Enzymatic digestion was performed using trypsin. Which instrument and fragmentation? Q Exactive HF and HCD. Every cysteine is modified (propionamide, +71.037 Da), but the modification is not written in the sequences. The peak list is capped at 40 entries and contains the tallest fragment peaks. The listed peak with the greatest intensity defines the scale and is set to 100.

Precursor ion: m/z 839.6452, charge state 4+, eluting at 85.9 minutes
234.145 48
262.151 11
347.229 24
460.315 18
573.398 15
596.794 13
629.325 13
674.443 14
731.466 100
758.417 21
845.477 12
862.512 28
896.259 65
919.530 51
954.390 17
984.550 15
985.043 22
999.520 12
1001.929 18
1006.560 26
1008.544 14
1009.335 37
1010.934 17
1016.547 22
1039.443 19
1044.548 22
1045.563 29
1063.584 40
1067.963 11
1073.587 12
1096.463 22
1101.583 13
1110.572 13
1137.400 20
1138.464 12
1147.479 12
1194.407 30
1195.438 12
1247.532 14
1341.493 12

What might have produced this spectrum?
ESESCDCLQGFQLTHSLGGGTGSGMGTLLISK (high)

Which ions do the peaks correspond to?
234.15 = y2, 347.23 = y3, 460.32 = y4, 573.40 = y5, 674.44 = y6, 731.47 = y7, 845.48 = y8-NH3, 862.51 = y8, 919.53 = y9, 954.39 = b16^2, 999.52 = y21-NH3^2, 1001.93 = b17-H2O^2, 1006.56 = y10, 1010.93 = b17^2, 1039.44 = b18^2, 1045.56 = y11-H2O, 1063.58 = y11, 1067.96 = b19^2, 1096.46 = b20^2, 1247.53 = b24^2, 1341.49 = b11

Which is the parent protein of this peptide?
Tubulin beta-2A chain (TUBB2A, Q13885), residues 123 to 154; number of other genes with the same peptide: 1.

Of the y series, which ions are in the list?
y2, y3, y4, y5, y6, y7, y8, y9, y10 and y11.

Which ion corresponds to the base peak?
Identity of m/z 731.466: y7 - the last 7 residues (GTLLISK), charge 1+.

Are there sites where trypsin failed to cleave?
No missed cleavages.